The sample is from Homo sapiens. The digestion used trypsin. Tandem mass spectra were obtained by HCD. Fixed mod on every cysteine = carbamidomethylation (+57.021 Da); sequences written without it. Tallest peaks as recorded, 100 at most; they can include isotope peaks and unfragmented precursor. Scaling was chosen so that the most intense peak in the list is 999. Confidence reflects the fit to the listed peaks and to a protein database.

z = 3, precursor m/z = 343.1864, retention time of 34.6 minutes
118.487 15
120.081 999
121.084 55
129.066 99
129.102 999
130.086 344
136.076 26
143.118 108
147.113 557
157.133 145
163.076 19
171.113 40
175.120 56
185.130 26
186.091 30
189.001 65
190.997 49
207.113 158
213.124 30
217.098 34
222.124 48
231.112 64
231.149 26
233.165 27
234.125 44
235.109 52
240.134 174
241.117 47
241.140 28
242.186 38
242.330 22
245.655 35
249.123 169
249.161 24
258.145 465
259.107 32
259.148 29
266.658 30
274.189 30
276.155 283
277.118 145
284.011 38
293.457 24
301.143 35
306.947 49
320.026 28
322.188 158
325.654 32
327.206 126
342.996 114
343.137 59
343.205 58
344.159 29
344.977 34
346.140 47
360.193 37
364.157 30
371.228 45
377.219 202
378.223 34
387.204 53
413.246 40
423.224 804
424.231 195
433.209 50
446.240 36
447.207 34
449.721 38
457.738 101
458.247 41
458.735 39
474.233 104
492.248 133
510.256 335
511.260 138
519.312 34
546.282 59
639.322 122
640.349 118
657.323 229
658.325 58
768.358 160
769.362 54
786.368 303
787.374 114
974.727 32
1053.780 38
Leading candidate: IKEFSFEK
Probability correct: 99%
Chemical formula: C49H74N10O14; Monoisotopic mass: 1026.5386 Da; Precursor mass error: -1.2 ppm; Intensity explained: 68%; Bonds covered: 7 of 7; Measured neutral mass: 1026.537 Da; Order not fixed by the main ion series: none
What each peak is:
- y1+, 147.113
- y2+, 276.155
- y3+, 423.224
- y4+, 510.256
- y5+, 657.323
- y6+, 786.368
- y7++, 457.738
- b2+, 242.186
- b3+, 371.228
- y1-H2O+, 129.102
- y1-NH3+, 130.086
- y2-H2O+, 258.145
- y4-H2O+, 492.248
- y6-H2O+, 768.358
- int(FS-CO), 207.113
- int(FS-H2O), 217.098
- int(FS), 235.109
- int(EF-CO), 249.123
- int(EF-H2O), 259.107
- int(EF), 277.118
- imm F, 120.081
- imm F M+1, 121.084
- y2-H2O+ M+1, 259.148
- y3+ M+1, 424.231
- y4+ M+1, 511.260
- y5+ M+1, 658.325
- y6-H2O+ M+1, 769.362
- y6+ M+1, 787.374